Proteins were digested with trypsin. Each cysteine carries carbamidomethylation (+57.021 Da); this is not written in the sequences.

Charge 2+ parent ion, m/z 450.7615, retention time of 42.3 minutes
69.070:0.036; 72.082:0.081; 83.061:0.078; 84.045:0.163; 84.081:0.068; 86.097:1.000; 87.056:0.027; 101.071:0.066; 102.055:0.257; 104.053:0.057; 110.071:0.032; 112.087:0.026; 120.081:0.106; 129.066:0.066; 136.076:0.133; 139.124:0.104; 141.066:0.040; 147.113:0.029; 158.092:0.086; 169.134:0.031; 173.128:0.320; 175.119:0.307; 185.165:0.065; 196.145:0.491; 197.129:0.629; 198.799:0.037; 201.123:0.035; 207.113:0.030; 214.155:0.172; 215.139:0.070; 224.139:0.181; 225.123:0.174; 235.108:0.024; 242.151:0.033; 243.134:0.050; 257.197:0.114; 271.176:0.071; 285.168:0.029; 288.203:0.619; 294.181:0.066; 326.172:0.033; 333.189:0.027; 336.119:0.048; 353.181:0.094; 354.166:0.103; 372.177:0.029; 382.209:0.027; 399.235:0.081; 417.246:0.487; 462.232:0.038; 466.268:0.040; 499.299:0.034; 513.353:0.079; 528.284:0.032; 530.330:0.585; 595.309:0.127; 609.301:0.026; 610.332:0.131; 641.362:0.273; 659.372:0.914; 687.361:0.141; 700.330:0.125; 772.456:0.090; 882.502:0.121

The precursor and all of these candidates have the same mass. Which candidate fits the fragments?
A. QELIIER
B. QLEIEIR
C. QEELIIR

B, i.e. QLEIEIR.

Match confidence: 99%
Peaks accounted for:
  175.119 y1
  288.203 y2
  417.246 y3
  530.330 y4
  659.372 y5
  772.456 y6
  242.151 b2
  158.092 y1-NH3
  271.176 y2-NH3
  399.235 y3-H2O
  641.362 y5-H2O
  224.139 b2-H2O
  225.123 b2-NH3
  353.181 b3-H2O
  354.166 b3-NH3
  466.268 b4-H2O
  595.309 b5-H2O
  101.071 a1
  214.155 a2
  215.139 internal LE-CO
  243.134 internal LE
  372.177 internal EIE
  84.045 immonium E-H2O
  86.097 immonium L/I
  102.055 immonium E
  112.087 immonium R-NH3